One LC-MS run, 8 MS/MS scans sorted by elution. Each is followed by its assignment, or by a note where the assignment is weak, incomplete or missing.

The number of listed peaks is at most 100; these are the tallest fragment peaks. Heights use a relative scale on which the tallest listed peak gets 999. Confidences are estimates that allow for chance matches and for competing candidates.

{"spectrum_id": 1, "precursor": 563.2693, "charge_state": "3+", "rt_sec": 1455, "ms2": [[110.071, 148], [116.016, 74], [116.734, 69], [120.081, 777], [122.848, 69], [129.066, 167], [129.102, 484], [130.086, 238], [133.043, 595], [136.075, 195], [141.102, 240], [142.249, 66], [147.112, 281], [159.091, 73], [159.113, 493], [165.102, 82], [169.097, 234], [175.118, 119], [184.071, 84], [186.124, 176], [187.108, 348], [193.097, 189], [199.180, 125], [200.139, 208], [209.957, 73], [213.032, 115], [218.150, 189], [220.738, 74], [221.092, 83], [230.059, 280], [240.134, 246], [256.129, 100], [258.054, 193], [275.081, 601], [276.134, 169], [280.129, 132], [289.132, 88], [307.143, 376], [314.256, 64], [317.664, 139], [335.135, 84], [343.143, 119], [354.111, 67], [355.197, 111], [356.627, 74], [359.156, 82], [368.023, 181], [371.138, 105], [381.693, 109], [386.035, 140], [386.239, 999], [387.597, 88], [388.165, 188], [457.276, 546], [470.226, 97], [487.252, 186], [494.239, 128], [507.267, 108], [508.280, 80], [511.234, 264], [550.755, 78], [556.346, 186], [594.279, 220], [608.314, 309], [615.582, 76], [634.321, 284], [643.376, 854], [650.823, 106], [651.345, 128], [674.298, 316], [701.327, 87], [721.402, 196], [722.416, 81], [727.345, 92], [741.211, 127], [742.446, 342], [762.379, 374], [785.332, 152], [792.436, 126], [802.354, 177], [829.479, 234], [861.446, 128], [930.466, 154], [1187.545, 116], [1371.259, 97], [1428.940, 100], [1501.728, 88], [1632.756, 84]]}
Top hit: C[Carbamidomethyl]NLLAEK[Carbamidomethyl]QYGFC[Carbamidomethyl]K
Confidence in the match: medium
Assignments: [(147.112, "y1"), (307.143, "y2"), (511.234, "y4"), (674.298, "y5"), (802.354, "y6"), (494.239, "y7^2"), (1187.545, "y9"), (594.279, "y9^2"), (650.823, "y10^2"), (275.081, "b2"), (388.165, "b3"), (701.327, "b6"), (129.102, "y1-H2O"), (130.086, "y1-NH3"), (289.132, "y2-H2O"), (785.332, "y6-NH3"), (258.054, "b2-NH3"), (371.138, "b3-NH3"), (133.043, "a1"), (120.081, "Imm-F"), (136.075, "Imm-Y")]

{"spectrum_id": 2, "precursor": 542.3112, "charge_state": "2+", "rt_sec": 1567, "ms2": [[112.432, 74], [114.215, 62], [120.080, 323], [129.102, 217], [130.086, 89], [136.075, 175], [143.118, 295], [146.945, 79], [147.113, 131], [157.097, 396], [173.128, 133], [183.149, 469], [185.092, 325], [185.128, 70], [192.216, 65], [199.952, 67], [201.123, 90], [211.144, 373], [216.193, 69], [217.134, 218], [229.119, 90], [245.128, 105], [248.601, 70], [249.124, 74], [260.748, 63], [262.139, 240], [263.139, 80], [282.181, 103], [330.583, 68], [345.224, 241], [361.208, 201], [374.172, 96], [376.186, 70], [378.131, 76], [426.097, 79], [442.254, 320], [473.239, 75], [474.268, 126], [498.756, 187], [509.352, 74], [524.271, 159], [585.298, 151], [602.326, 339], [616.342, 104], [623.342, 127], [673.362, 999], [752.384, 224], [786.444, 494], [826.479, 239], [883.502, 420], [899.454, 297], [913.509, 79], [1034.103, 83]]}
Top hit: LSPLAQE[Carbamidomethyl]LR
Confidence in the match: low
Assignments: [(474.268, "y3"), (602.326, "y4"), (673.362, "y5"), (786.444, "y6"), (883.502, "y7"), (442.254, "y7^2"), (201.123, "b2"), (585.298, "y4-NH3"), (173.128, "a2"), (282.181, "internal PLA")]

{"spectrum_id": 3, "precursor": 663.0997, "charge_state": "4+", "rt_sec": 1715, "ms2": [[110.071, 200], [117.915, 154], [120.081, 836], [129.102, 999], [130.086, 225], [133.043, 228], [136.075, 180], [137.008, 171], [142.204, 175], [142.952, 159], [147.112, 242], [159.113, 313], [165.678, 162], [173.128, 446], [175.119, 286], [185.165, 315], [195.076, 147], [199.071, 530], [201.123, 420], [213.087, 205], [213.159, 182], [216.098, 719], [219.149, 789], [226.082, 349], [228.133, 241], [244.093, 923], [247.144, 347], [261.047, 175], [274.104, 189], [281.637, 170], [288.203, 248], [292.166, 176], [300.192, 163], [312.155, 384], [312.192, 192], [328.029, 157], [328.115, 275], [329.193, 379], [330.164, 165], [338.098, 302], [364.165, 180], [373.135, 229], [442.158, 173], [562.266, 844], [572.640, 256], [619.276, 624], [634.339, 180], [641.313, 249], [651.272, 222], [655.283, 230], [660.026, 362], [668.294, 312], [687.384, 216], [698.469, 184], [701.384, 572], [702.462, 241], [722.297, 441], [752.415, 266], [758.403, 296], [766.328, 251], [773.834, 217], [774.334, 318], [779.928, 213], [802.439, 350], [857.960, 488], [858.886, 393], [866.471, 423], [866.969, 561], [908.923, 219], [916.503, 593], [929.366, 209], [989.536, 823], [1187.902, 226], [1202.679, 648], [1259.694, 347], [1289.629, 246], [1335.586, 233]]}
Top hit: NEESLVFVQTD[Carbamidomethyl]KPIYKPEQTVK
Confidence in the match: very low
Close rivals: NEESLVFVQTDK[Carbamidomethyl]PIYKPEQTVK - very low; NEESLVFVQTDKPIYK[Carbamidomethyl]PEQTVK - very low
The site of the modification is ambiguous.
Assignments (top candidate): [(147.112, "y1"), (701.384, "y6"), (1202.679, "y10"), (802.439, "y13^2"), (866.471, "y14^2"), (989.536, "y16^2"), (660.026, "y16^3"), (244.093, "b2"), (373.135, "b3"), (129.102, "y1-H2O"), (130.086, "y1-NH3"), (857.960, "y14-NH3^2"), (226.082, "b2-H2O"), (442.158, "b4-H2O"), (216.098, "a2"), (300.192, "internal SLV"), (312.155, "internal ESL-H2O"), (330.164, "internal ESL"), (120.081, "Imm-F"), (136.075, "Imm-Y"), (866.969, "y14^2 13C")]

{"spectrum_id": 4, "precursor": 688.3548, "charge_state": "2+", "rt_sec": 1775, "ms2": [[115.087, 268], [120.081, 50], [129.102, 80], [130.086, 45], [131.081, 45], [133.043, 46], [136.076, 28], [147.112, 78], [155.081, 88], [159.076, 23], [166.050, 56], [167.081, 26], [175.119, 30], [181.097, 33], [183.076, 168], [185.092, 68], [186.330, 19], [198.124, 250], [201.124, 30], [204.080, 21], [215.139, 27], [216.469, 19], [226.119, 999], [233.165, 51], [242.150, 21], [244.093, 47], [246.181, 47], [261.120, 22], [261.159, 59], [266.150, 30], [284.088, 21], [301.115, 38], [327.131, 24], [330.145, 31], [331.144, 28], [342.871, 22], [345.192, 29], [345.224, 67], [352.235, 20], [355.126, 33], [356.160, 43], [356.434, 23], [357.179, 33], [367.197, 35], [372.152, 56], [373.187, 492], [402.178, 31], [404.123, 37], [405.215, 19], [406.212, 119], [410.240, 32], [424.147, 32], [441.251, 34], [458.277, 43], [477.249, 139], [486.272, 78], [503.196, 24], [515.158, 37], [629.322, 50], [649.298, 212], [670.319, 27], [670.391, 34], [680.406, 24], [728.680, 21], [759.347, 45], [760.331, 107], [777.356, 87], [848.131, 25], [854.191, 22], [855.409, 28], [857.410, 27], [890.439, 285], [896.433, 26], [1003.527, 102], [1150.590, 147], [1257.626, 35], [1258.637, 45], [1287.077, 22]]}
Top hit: [Delta:H(2)C(2)]-AQFILQGDAC[Carbamidomethyl]VK
Confidence in the match: fairly high
Assignments: [(147.112, "y1"), (246.181, "y2"), (406.212, "y3"), (477.249, "y4"), (649.298, "y6"), (777.356, "y7"), (890.439, "y8"), (1003.527, "y9"), (1150.590, "y10"), (226.119, "b2"), (373.187, "b3"), (486.272, "b4"), (129.102, "y1-H2O"), (130.086, "y1-NH3"), (759.347, "y7-H2O"), (760.331, "y7-NH3"), (356.160, "b3-NH3"), (198.124, "a2"), (345.192, "a3"), (458.277, "a4"), (233.165, "internal FI-CO"), (242.150, "internal LQ"), (244.093, "internal GDA"), (261.159, "internal FI"), (301.115, "internal QGD"), (331.144, "internal AC[Carbamidomethyl]V"), (372.152, "internal QGDA"), (404.123, "internal GDAC[Carbamidomethyl]"), (120.081, "Imm-F"), (133.043, "Imm-C(cam)")]

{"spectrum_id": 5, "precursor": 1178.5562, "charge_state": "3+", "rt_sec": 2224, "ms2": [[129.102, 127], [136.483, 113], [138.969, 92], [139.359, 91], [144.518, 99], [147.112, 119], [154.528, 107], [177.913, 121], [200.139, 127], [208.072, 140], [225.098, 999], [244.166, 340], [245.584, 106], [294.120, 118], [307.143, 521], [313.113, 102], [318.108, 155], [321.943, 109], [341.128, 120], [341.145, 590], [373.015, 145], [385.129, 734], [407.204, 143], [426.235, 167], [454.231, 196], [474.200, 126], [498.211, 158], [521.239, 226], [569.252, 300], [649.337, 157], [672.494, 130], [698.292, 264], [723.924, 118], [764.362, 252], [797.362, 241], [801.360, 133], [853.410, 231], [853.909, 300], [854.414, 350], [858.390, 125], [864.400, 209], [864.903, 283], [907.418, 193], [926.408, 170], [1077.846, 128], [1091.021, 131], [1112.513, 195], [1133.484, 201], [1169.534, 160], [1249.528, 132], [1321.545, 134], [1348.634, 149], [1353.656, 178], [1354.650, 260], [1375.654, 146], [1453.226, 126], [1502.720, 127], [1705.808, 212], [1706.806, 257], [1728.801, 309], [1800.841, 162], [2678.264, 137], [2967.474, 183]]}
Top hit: SHC[Carbamidomethyl]IAEVEKDAIPENLPPLTADFAEDKDVC[Carbamidomethyl]K, carrying a sodium ion in place of a proton (+21.982 Da) at an undetermined site
Confidence in the match: fairly high
Assignments: [(147.112, "y1"), (307.143, "y2"), (521.239, "y4"), (649.337, "y5"), (764.362, "y6"), (1705.808, "y15"), (853.410, "y15^2"), (1091.021, "y19^2"), (225.098, "b2"), (385.129, "b3"), (498.211, "b4"), (569.252, "b5"), (698.292, "b6"), (797.362, "b7"), (926.408, "b8"), (1169.534, "b10"), (1353.656, "b12"), (801.360, "b14^2"), (858.390, "b15^2"), (129.102, "y1-H2O"), (474.200, "internal C[Carbamidomethyl]IAE"), (853.909, "y15^2 13C"), (854.414, "y15^2 13C2"), (1354.650, "b12 13C"), (1706.806, "y15 13C")]

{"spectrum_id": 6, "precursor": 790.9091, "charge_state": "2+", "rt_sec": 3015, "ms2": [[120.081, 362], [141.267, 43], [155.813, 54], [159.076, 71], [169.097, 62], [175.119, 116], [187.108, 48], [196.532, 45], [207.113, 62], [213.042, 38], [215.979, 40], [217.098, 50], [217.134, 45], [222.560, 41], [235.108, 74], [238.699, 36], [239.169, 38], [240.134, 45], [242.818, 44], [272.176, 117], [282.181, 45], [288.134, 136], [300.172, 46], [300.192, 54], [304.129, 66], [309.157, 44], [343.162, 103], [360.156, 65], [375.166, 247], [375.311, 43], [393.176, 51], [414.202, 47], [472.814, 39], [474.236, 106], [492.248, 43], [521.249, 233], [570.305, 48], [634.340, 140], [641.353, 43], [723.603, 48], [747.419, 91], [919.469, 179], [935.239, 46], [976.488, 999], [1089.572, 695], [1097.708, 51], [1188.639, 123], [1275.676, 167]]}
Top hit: ASFSVLGD[Carbamidomethyl]ILGSAMR
Confidence in the match: fairly high
Assignments: [(175.119, "y1"), (521.249, "y5"), (634.340, "y6"), (747.419, "y7"), (919.469, "y8"), (976.488, "y9"), (1089.572, "y10"), (1188.639, "y11"), (159.076, "b2"), (393.176, "b4"), (492.248, "b5"), (288.134, "b3-H2O"), (375.166, "b4-H2O"), (474.236, "b5-H2O"), (169.097, "internal SV-H2O"), (187.108, "internal SV"), (207.113, "internal SF-CO"), (217.098, "internal SF-H2O"), (235.108, "internal SF"), (282.181, "internal SVL-H2O"), (300.192, "internal SVL"), (343.162, "internal LGD[Carbamidomethyl]"), (120.081, "Imm-F")]

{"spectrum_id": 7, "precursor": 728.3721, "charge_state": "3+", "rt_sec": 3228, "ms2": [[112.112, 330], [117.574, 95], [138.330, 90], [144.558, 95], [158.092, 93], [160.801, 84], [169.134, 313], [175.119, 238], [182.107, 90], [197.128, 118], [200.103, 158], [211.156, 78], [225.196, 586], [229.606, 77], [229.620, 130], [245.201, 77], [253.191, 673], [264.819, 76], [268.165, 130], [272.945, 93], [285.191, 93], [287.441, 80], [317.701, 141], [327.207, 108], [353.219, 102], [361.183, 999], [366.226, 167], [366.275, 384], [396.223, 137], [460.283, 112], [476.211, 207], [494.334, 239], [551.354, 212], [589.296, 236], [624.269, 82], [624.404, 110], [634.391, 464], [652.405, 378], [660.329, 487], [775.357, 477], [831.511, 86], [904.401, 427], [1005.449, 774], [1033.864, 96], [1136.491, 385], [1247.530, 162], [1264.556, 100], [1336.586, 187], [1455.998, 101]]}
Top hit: [Delta:H(2)C(2)]-ILLQGTPVAQMTEDAIDGER
Confidence in the match: fairly high
Assignments: [(175.119, "y1"), (361.183, "y3"), (476.211, "y4"), (589.296, "y5"), (660.329, "y6"), (775.357, "y7"), (904.401, "y8"), (1005.449, "y9"), (1136.491, "y10"), (1264.556, "y11"), (253.191, "b2"), (366.275, "b3"), (494.334, "b4"), (551.354, "b5"), (652.405, "b6"), (158.092, "y1-NH3"), (229.606, "y4-H2O^2"), (1247.530, "y11-NH3"), (624.269, "y11-NH3^2"), (634.391, "b6-H2O"), (112.112, "a1"), (225.196, "a2"), (624.404, "a6"), (169.134, "internal PV-CO"), (197.128, "internal PV"), (200.103, "internal AQ"), (268.165, "internal PVA"), (396.223, "internal PVAQ")]

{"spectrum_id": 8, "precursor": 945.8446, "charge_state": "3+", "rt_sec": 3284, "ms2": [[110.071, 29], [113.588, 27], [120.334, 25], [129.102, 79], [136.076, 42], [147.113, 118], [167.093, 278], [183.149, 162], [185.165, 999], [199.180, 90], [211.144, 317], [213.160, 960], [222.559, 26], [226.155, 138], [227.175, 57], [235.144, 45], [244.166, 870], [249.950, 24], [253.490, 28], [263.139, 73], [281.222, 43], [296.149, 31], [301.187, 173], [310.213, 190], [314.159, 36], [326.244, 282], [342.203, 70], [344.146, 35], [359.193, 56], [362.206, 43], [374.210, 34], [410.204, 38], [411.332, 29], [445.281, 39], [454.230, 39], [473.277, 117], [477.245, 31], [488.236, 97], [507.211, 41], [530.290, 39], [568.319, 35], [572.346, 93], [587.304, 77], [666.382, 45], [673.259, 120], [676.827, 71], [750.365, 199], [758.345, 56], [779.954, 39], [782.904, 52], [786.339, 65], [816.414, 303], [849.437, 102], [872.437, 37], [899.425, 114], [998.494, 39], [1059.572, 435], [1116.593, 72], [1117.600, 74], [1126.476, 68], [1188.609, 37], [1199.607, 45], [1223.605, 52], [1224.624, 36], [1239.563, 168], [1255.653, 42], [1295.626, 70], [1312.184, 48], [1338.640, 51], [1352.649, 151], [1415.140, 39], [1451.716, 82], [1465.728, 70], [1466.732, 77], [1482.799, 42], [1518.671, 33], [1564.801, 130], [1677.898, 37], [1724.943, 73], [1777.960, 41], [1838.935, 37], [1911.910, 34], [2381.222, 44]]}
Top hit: IVLLDESFH[Carbamidomethyl]PLNELVPLVYVEDPK
Confidence in the match: low
Close rivals: IVLLD[Carbamidomethyl]ESFHPLNELVPLVYVEDPK - very low; IVLLDE[Carbamidomethyl]SFHPLNELVPLVYVEDPK - very low
The site of the modification is ambiguous.
Assignments (top candidate): [(147.113, "y1"), (244.166, "y2"), (359.193, "y3"), (488.236, "y4"), (587.304, "y5"), (750.365, "y6"), (849.437, "y7"), (1059.572, "y9"), (530.290, "y9^2"), (1724.943, "y15"), (1255.653, "y21^2"), (1312.184, "y22^2"), (213.160, "b2"), (326.244, "b3"), (1564.801, "b13"), (782.904, "b13^2"), (1677.898, "b14"), (129.102, "y1-H2O"), (226.155, "y2-H2O"), (1116.593, "b19-NH3^2"), (185.165, "a2"), (183.149, "internal PL-CO"), (199.180, "internal LL-CO"), (211.144, "internal PL"), (227.175, "internal LL"), (235.144, "internal VY-CO"), (263.139, "internal VY"), (310.213, "internal LVP"), (342.203, "internal LLD"), (344.146, "internal VED"), (362.206, "internal VYV"), (454.230, "internal PLNE"), (473.277, "internal PLVY"), (507.211, "internal YVED"), (572.346, "internal PLVYV"), (666.382, "internal PLNELV"), (110.071, "Imm-H"), (136.076, "Imm-Y")]

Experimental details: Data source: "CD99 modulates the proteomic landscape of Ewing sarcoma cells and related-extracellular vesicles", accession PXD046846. Sampled organism(s): Homo sapiens. The sample: strain: TC-71; material: extracellular vesicles from cell culture medium; health: Ewing sarcoma; medium: IMDM with 10% vesicle-depleted fetal bovine serum; time: 24 h conditioning; extract: RIPA lysate, tryptic digest. Digestion enzyme: trypsin. What were the spectra measured on? Q Exactive.